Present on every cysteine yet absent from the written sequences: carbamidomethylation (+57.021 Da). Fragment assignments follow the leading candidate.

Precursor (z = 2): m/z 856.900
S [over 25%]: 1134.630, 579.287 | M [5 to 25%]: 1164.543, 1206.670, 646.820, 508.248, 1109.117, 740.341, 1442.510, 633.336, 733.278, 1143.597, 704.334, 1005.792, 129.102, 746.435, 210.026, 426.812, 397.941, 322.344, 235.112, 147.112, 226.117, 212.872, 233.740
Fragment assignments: 1164.543 [y9], 646.820 [y10++], 633.336 [y5], 704.334 [y11++], 129.102 [y1-H2O], 746.435 [y6], 235.112 [b2], 147.112 [y1]
Candidate peptides:
1) AYADKCEEIINCVK [99%]
PTMs: only the fixed ones
Monoisotopic mass: 1711.7909 Da
Explained intensity: 26%
Cleavages seen: 7 of 13
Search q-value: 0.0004
Protein match: T20D4.11-like domain-containing protein (CELE_T13F3.6, O18089)
Protein positions: 53-66
Observed mass: 1711.785 Da

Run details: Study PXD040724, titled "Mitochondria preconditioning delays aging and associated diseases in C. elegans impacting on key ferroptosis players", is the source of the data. organism=Caenorhabditis elegans. Conditions of this sample: material: whole worms; extract: tryptic digest of worm lysate. Protease used: trypsin. The instrument in this experiment was Q Exactive.